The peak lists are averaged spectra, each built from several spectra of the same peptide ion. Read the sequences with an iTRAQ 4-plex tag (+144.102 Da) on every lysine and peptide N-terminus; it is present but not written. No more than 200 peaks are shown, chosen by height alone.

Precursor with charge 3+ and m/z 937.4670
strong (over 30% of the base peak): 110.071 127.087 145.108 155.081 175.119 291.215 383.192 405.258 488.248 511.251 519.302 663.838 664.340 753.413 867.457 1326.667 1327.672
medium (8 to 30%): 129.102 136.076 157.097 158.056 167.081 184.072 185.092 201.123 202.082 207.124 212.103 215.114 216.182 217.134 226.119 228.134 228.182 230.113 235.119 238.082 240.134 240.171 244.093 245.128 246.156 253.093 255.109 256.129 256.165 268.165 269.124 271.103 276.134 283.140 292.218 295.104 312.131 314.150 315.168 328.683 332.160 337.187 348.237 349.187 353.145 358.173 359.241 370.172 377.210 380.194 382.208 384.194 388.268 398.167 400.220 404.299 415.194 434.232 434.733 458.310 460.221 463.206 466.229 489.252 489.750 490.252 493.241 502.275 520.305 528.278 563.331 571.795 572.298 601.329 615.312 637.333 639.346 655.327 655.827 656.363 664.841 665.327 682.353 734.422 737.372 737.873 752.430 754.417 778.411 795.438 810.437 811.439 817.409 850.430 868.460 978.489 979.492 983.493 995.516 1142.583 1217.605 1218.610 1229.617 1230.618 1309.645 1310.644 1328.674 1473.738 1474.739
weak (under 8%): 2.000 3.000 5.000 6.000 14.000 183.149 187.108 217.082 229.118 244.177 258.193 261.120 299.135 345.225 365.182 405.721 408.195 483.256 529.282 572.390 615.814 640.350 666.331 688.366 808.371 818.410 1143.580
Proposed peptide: VEDLSELVEPSNHPHQYEGIFAR (probable, 90%)
Modifications: only the fixed ones
Monoisotopic mass: 2809.3793 Da
Order not fixed by the main ion series: E2-D3, L7-H13, P14-H15, Y17-E18, G19-F21
Peaks accounted for:
  110.071 imm. H
  136.076 imm. Y
  145.108 whole tag
  175.119 y1
  216.182 a1
  244.177 b1
  246.156 y2
  345.225 a2
  488.248 b3
  489.252 b3 13C
  490.252 b3 13C2
  563.331 y5
  601.329 b4
  688.366 b5
  817.409 b6
  818.410 b6 13C
  978.489 b16 2+
  983.493 y8
  1217.605 y10
  1218.610 y10 13C
  1309.645 b22-H2O 2+

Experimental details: Biological source: Plasmodium falciparum. Ions fragmented via HCD.